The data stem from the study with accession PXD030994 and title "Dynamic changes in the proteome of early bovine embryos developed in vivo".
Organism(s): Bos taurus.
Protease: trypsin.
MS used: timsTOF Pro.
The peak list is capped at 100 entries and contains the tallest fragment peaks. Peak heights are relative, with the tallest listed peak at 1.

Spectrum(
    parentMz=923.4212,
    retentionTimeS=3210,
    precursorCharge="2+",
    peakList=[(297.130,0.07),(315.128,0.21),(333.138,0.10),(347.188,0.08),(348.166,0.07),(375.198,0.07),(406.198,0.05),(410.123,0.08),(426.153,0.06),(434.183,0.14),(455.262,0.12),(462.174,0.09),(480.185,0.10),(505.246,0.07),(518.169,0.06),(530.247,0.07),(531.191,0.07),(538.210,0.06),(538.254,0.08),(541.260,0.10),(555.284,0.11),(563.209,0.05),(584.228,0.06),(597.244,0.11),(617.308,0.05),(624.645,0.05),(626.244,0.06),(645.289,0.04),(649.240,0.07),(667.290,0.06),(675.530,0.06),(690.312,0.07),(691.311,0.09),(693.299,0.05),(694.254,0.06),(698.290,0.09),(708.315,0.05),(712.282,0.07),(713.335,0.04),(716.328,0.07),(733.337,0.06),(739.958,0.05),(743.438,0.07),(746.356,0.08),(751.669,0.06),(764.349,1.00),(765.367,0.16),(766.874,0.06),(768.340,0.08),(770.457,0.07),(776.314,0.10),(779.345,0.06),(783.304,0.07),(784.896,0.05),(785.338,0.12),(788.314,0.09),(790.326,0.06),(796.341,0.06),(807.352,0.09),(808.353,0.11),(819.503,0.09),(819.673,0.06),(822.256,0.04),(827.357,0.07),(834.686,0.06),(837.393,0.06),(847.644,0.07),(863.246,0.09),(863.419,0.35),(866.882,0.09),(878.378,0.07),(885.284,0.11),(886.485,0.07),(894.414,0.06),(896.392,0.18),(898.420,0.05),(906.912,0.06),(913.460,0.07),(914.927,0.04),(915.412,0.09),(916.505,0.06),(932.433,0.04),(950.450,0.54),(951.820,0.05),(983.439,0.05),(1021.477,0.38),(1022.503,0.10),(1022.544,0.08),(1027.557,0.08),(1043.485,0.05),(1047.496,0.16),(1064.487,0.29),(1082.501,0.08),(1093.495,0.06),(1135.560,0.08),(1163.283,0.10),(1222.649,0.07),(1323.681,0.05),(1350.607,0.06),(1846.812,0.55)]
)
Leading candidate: STSGEYSLASVPEYEAR [0.99]
Formula: C79H120N20O31
Theoretical neutral mass: 1844.8428 Da
Error: -8.1 ppm
Bond coverage: 10 of 16
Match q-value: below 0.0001
Protein match: Family with sequence similarity 169 member A (FAM169A, A0A3Q1LX85)
Explained peaks: 315.128 is b_4-H2O, 333.138 is b_4, 375.198 is y_3, 434.183 is a_5, 462.174 is b_5, 538.254 is y_4, 667.290 is y_5, 694.254 is b_7-H2O, 712.282 is b_7, 746.356 is y_6-H2O, 764.349 is y_6, 807.352 is b_8-H2O, 863.419 is y_7, 878.378 is b_9-H2O, 896.392 is b_9, 914.927 is p-NH3++, 932.433 is y_8-H2O, 950.450 is y_8, 983.439 is b_10, 1021.477 is y_9, 1064.487 is b_11-H2O, 1082.501 is b_11